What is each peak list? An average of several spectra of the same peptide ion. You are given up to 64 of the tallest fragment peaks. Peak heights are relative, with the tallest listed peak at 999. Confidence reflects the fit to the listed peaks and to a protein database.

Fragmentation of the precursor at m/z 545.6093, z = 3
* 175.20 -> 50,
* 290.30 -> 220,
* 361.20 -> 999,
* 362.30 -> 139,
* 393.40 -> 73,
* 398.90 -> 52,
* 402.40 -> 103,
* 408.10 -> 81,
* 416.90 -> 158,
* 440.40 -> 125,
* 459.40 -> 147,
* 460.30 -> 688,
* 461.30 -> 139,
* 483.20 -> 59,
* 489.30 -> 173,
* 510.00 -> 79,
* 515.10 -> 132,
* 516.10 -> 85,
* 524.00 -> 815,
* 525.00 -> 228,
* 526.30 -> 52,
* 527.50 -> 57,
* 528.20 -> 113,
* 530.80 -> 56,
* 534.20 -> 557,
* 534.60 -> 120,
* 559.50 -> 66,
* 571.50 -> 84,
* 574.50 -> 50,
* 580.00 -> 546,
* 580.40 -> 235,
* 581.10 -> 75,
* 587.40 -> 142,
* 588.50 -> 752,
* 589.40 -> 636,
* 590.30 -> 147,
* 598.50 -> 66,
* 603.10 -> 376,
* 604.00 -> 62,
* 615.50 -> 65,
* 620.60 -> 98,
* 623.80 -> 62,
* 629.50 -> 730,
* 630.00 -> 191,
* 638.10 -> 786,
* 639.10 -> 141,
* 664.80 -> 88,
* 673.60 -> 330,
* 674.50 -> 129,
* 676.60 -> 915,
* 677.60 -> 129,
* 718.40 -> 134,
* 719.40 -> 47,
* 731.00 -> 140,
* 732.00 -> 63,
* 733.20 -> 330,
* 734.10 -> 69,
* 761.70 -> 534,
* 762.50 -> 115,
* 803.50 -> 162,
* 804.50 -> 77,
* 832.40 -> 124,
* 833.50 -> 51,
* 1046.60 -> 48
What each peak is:
y1 175.20
y2 290.30
y3 361.20
y3 iso1 362.30
b7-H2O++ 393.40
b7++ 402.40
y7++ 416.90
b4 440.40
b8++ 459.40
y4 460.30
y4 iso1 461.30
b9++ 524.00
a5 559.50
b5 587.40
b10++ 588.50
y10++ 598.50
b11++ 638.10
b12++ 673.60
y6 718.40
y6 iso1 719.40
b13++ or y13-H2O++ 731.00
b7 803.50
b7 iso1 804.50
y7 832.40
y7 iso1 833.50
b9 1046.60
Leading candidate: RIGIFSENEEVADR
P(correct): 0.99
Modified residues: none
Molecular formula: C69H111N21O25
Calculated mass: 1633.8060 Da
Order taken from the database: R1-I4, S6-E7

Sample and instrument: Organism: Rattus norvegicus. Acquired with CID fragmentation. Low-resolution MS/MS; allow 0.5 m/z on fragment masses.